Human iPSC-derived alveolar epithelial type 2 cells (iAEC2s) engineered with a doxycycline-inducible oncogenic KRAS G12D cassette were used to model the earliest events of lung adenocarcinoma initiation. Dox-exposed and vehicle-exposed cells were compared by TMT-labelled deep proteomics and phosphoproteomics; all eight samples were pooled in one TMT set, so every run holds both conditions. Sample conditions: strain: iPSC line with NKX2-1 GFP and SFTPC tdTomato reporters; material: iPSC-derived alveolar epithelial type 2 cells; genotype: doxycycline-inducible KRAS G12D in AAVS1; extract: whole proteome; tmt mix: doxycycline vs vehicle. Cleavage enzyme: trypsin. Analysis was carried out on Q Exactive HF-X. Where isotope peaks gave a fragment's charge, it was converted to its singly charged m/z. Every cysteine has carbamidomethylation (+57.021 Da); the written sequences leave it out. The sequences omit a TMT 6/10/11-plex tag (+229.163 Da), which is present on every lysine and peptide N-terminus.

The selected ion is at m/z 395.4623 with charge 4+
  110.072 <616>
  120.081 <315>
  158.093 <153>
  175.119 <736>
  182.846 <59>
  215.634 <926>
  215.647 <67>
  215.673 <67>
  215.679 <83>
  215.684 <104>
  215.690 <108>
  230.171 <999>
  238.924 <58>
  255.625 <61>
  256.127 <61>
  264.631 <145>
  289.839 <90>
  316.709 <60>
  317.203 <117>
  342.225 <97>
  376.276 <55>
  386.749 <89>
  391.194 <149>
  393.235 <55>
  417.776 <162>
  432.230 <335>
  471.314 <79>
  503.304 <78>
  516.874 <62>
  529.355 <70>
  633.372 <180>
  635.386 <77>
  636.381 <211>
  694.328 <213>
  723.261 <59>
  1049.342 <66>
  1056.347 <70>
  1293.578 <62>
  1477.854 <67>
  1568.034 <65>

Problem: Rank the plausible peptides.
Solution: SDFDKHTDR
Confidence in the match: confident, 99%
Lower-ranked matches: none found

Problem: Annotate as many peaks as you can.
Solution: 110.072 is H immonium | 120.081 is F immonium | 158.093 is y1-NH3 | 175.119 is y1 | 230.171 is whole tag | 255.625 is y4-H2O++ | 264.631 is y4++ | 317.203 is b1 | 391.194 is y3 | 432.230 is b2 | 694.328 is b4

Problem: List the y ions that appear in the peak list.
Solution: y1, y3 and y4.

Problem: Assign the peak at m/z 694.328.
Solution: The signal at m/z 694.328 corresponds to b4, namely the first 4 residues (SDFD), charge 1+.

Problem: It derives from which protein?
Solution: Inhibitor of nuclear factor kappa-B kinase-interacting protein (IKBIP, Q70UQ0), residues 251 to 259.

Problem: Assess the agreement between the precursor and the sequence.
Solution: Error in ppm: -0.2 (calculated m/z 395.4624).